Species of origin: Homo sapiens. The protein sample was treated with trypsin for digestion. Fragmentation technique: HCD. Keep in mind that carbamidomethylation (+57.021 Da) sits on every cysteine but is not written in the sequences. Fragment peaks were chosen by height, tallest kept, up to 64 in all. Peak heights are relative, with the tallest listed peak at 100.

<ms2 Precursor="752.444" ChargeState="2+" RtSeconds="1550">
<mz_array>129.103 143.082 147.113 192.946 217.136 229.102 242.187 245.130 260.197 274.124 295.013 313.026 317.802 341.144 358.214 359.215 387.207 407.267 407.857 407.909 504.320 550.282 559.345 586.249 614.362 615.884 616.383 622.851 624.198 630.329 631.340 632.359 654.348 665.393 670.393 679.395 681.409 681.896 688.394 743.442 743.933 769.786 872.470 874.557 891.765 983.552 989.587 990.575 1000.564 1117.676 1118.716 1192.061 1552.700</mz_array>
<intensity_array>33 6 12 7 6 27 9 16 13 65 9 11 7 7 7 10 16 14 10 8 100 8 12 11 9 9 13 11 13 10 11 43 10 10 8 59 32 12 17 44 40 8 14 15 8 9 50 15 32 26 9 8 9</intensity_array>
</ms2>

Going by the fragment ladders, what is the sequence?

At charge 2+, a precursor m/z of 752.444 gives a neutral mass of 1502.873 Da.

The y-ion series, read from the C-terminus, with a start of 19.018 (water plus a proton):
y1 147.113: +128.095 = K
y2 260.197: +113.084 = L/I
y3 407.267: +147.070 = F
y4 504.320: +97.053 = P
y ion 874.557: +370.237 = an open gap
y ion 989.587: +115.030 = D
y ion 1117.676: +128.089 = K
Final y -> MH+: 386.20 = an open gap

From the N-terminus, the b series, with one proton (1.007) as its origin:
b2 143.082: +142.075 = maybe A + A
b3 274.124: +131.042 = M
b4 387.207: +113.083 = L/I
b6 630.329: +243.122 = a gap that fits D + K, or R + S (order open)
b8 872.470: +242.141 = a gap that fits E + L/I, or K + N (order open)
b9 1000.564: +128.094 = K

Result: (142.075 Da)MLKD(242.141 Da)KPFLK, incomplete where a mass is shown. Any L could be I.

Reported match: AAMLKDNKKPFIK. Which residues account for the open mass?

142.075 Da is AA, whose residues add up to 142.074.
242.141 Da is NK, whose residues add up to 242.138.
Peptide mass: 1502.864 Da (calculated).

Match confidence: confident, 99%
Marked peaks:
* 129.103 = y1-H2O
* 143.082 = b2
* 147.113 = y1
* 217.136 = int PF-CO
* 242.187 = y2-H2O
* 245.130 = int PF
* 260.197 = y2
* 274.124 = b3
* 358.214 = int PFI
* 359.215 = a4
* 387.207 = b4
* 407.267 = y3
* 504.320 = y4
* 559.345 = y9^2
* 615.884 = y10^2
* 616.383 = y10^2+i
* 622.851 = b11^2
* 630.329 = b6
* 670.393 = b12-H2O^2
* 679.395 = b12^2
* 681.409 = y11^2
* 743.442 = precursor-H2O^2
* 743.933 = precursor-NH3^2
* 872.470 = b8
* 874.557 = y7
* 983.552 = b9-NH3
* 989.587 = y8
* 1000.564 = b9
* 1117.676 = y9